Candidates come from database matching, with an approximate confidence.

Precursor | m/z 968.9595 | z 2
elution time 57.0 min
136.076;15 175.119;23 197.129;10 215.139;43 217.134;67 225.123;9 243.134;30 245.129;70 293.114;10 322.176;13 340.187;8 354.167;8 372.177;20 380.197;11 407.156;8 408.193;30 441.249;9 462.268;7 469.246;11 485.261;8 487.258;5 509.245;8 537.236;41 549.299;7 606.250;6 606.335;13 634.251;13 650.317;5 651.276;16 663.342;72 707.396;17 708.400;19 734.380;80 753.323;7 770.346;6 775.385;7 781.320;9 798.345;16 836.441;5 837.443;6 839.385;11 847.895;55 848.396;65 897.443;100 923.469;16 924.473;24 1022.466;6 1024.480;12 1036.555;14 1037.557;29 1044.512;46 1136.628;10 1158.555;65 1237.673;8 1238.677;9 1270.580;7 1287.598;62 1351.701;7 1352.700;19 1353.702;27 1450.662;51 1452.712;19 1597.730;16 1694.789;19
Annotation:
175.119 y(1)+
462.268 y(4)+
549.299 y(5)+
663.342 y(7)+
734.380 y(8)+
897.443 y(9)+
1044.512 y(10)+
1158.555 y(11)+
1287.598 y(12)+
1450.662 y(13)+
1597.730 y(14)+
1694.789 y(15)+
847.895 y(15)++
243.134 b(2)+
340.187 b(3)+
487.258 b(4)+
650.317 b(5)+
1270.580 y(12)-NH3+
839.385 y(15)-NH3++
225.123 b(2)-H2O+
322.176 b(3)-H2O+
469.246 b(4)-H2O+
1022.466 b(8)-H2O+
215.139 a(2)+
217.134 int(PF-CO)
245.129 int(PF)
293.114 int(YE)
407.156 int(YEN)
408.193 int(PFY)
537.236 int(PFYE)
651.276 int(PFYEN)
798.345 int(PFYENF)
136.076 imm(Y)
848.396 y(15)++ M+1
Suggested sequence: ELPFYENFYAGGSSTVR
Confidence: very high, 99%
Modified residues: none
Calculated monoisotopic mass: 1935.9003 Da
Mass error: +2.1 ppm
Intensity explained: 74%
Bond coverage: 12 of 16
Protein match: Outer membrane protein assembly factor BamA (bamA, Q7N8N9)
Precursor neutral mass: 1935.904 Da
Order taken from the database: E1-L2, S14-V16
Probable second peptide in the scan: ELELVDTVISEPLGGAHR (2+, m/z 968.02): b(3)+ 372.177, b(4)+ 485.261, y(7)+ 707.396, y(8)+ 836.441, y(9)+ 923.469, y(10)+ 1036.555, y(13)+ 1351.701

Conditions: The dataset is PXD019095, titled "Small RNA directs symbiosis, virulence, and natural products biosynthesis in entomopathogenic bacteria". Species: Photorhabdus laumondii. The enzyme used for digestion was trypsin. Data acquired on Q Exactive.